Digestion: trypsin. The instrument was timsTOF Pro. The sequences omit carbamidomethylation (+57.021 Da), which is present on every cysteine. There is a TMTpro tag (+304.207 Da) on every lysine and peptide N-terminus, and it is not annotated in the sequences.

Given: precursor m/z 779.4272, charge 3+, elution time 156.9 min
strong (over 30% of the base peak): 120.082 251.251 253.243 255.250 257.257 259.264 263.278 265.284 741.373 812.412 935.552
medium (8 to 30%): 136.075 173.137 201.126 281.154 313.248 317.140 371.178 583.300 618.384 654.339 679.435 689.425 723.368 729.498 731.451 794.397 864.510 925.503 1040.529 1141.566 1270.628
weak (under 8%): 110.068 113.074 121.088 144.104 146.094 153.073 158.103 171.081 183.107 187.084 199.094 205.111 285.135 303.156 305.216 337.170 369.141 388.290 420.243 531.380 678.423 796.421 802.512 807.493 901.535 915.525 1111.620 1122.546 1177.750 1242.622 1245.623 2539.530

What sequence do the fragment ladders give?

The precursor sits at m/z 779.4272 with charge 3+, so the neutral mass is 2335.260 Da.

Series: y; read from: C-terminus; start: water plus a proton (19.018):
y ion 679.435: +660.417 = a gap, left open
y ion 807.493: +128.058 = Q
y ion 864.510: +57.017 = G
y ion 935.552: +71.042 = A
Taking the last y ion from MH+ leaves 1400.72 = a gap, left open

Reading the b ions from the N-terminus, with a proton (1.007) as the start:
b1 420.243: +419.236 = D with the terminal +304.21
b2 583.300: +163.057 = Y
b3 654.339: +71.039 = A
b4 741.373: +87.034 = S
b5 812.412: +71.039 = A
b6 925.503: +113.091 = L/I
b7 1040.529: +115.026 = D
b8 1141.566: +101.037 = T

The complement of y 935.552 lies 260.16 from b 1141.566: possibly F + L/I (order not shown)

Together the steps give DYASALDT[260.16 Da]AGQ[660.417 Da], with each open stretch written as its mass. L = Leu or Ile.

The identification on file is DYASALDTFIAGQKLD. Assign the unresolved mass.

260.16 = FI (calculated 260.152)
660.417 = K[TMTpro]LD (calculated 660.413)
Peptide mass: 2335.256 Da (calculated).

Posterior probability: 99%
Fragment matches: imm. F at 120.082 | b5+ at 812.412 | y6+ at 935.552 | b4+ at 741.373 | b6+ at 925.503 | imm. Y at 136.075 | b8+ at 1141.566 | b3+ at 654.339 | b5-H2O+ at 794.397 | int. AGQK at 689.425 | b4-H2O+ at 723.368 | y5+ at 864.510 | y3+ at 679.435 | b2+ at 583.300 | b7+ at 1040.529 | b9-H2O+ at 1270.628 | y4+ at 807.493 | b1+ at 420.243 | whole tag at 305.216